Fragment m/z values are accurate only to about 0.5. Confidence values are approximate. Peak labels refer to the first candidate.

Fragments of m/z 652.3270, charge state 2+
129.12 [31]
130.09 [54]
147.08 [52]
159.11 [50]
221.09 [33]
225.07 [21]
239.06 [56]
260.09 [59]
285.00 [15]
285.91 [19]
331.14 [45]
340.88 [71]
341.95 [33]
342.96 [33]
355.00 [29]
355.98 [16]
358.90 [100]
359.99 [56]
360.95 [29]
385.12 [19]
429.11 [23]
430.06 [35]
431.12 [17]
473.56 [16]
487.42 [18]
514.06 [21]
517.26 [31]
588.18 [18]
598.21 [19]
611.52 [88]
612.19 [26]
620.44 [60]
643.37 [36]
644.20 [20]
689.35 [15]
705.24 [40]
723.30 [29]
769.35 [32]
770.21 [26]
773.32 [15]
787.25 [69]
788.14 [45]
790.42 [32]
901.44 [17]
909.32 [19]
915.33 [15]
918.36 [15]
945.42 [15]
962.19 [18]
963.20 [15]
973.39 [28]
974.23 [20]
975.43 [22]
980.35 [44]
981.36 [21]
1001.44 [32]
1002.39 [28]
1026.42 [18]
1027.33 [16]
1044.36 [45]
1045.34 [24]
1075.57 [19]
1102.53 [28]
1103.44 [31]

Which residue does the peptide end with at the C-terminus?
Lysine (K).

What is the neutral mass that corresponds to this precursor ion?
Mass (neutral) 1302.639 Da, computed as (m/z − 1.00728) × 2.

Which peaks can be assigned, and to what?
147.08 y1; 260.09 y2; 331.14 y3; 517.26 y4; 588.18 y5; 689.35 y6; 790.42 y7; 918.36 y8; 239.06 b2; 514.06 b4; 787.25 b7; 973.39 b8; 1044.36 b9; 129.12 y1-H2O; 773.32 y7-NH3; 901.44 y8-NH3; 221.09 b2-H2O; 598.21 b5-NH3; 1026.42 b9-H2O; 643.37 precursor-H2O 2+; 159.11 Imm-W; 788.14 b7 iso1; 974.23 b8 iso1; 1045.34 b9 iso1

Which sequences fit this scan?
1) HTM[Oxidation]QTTAWALK (confidence 99%)

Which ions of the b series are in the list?
b2, b4, b7, b8 and b9.

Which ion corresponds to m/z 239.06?
m/z 239.06 = b2; the first 2 residues (HT), charge 1+.

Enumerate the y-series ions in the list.
y1, y2, y3, y4, y5, y6, y7 and y8.